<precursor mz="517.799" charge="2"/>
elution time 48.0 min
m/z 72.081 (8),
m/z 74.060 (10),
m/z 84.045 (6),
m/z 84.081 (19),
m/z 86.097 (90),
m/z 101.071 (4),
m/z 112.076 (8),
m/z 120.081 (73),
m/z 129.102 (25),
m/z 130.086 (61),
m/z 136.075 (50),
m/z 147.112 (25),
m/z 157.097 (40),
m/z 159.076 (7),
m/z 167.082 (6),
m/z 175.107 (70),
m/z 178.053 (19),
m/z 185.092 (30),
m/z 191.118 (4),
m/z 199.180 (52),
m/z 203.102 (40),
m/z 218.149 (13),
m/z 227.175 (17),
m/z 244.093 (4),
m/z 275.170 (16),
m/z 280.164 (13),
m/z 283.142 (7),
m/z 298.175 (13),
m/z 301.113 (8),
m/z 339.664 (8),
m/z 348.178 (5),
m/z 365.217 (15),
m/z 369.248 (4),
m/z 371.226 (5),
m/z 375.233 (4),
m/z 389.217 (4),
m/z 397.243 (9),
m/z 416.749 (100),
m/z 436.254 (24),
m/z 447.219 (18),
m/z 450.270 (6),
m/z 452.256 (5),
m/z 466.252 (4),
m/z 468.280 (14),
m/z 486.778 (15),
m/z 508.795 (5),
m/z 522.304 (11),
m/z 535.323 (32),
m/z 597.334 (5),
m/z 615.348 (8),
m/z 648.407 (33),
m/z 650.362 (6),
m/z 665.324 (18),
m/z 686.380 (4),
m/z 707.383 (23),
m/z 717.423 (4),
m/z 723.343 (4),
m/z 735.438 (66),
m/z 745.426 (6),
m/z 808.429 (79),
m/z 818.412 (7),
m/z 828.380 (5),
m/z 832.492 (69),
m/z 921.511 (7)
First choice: TTPSIVAFAK 0.99
Share of listed intensity explained: 64%; Bonds covered: 8 of 9; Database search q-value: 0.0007; Protein's organism: Amycolatopsis mediterranei
Fragment matches: [(72.081, "immonium V"), (74.060, "a1"), (84.081, "immonium K-NH3"), (86.097, "immonium L/I"), (120.081, "immonium F"), (129.102, "y1-H2O"), (130.086, "y1-NH3"), (147.112, "y1"), (175.107, "a2"), (185.092, "b2-H2O"), (203.102, "b2"), (218.149, "y2"), (280.164, "int(PSI-H2O)"), (298.175, "int(PSI)"), (365.217, "y3"), (371.226, "int(SIVA)"), (389.217, "int(VAFA)"), (397.243, "int(PSIV)"), (416.749, "y8 2+"), (436.254, "y4"), (468.280, "int(PSIVA)"), (508.795, "precursor-H2O 2+"), (535.323, "y5"), (615.348, "int(PSIVAF)"), (648.407, "y6"), (717.423, "y7-H2O"), (735.438, "y7"), (832.492, "y8")]

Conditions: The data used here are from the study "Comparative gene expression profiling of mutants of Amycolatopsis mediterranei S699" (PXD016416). Sample organism: Amycolatopsis mediterranei S699. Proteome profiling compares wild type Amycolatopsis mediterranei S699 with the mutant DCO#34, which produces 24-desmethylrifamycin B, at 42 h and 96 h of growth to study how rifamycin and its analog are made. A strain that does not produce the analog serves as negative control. Proteins were cut into peptides with trypsin. Spectra were acquired on Q Exactive.